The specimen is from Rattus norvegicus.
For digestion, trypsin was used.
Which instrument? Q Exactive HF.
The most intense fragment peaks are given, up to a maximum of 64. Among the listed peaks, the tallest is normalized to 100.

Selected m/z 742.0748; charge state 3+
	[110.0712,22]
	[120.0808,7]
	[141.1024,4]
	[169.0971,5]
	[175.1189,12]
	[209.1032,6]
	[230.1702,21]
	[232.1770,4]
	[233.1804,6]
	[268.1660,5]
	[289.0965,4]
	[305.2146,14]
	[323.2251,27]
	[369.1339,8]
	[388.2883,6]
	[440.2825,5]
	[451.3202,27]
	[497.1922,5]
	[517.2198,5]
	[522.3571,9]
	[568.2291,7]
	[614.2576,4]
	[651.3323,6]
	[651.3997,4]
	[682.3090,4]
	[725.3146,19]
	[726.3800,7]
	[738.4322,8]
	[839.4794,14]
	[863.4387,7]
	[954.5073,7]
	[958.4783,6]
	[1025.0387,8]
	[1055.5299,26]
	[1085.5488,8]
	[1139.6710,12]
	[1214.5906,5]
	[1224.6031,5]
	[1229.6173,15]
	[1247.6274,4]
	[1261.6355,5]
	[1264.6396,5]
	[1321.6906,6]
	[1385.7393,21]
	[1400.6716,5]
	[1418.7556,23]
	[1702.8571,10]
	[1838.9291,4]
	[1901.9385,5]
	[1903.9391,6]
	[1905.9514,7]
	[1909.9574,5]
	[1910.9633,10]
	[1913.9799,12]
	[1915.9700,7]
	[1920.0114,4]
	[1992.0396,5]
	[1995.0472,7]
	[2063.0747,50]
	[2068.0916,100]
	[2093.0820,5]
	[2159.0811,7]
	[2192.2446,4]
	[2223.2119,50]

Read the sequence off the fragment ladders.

A precursor at m/z 742.0748 with charge 3+ means a neutral mass of 2223.203 Da.

y series (read from the C-terminus; start 19.018, water plus a proton):
y1 451.3202: +432.3024 = K(+304.21)
y2 522.3571: +71.0369 = A
y3 651.3997: +129.0426 = E
y4 738.4322: +87.0325 = S
y5 839.4794: +101.0472 = T
y6 954.5073: +115.0279 = D
y7 1085.5488: +131.0415 = M
y8 1214.5906: +129.0418 = E
y9 1400.6716: +186.0810 = W
How far from the last y ion to MH+? 823.54 = a gap that fits K(+304.21) + S, after taking off the terminal +304.21 (order open)

b fragments, read from the N-terminus, starting with one proton (1.007):
b? 1139.6710: +1138.6637 = an unassigned stretch
b? 1385.7393: +246.0683 = a gap that fits D + M (order open)
b? 1702.8571: +317.1178 = a gap that fits M + W (order open)
(MH+ - H2O) less the final b ion: 503.34 = a gap that fits A + K(+304.21) (order open)

The steps fix (823.54 Da)WEMDTSEAK[TMTpro], where a mass stands for residues that they leave open.

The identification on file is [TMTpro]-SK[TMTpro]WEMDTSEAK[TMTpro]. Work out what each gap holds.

823.54: [TMTpro]-SK[TMTpro], 823.541 by calculation
Its calculated mass is 2223.203 Da, and the precursor gives 2223.203.

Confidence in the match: 99%
Interpreted peaks: 451.3202 y1, 522.3571 y2, 651.3997 y3, 738.4322 y4, 839.4794 y5, 954.5073 y6, 1085.5488 y7, 1214.5906 y8, 1400.6716 y9, 1139.6710 b4, 1385.7393 b6, 1702.8571 b9, 305.2146 whole tag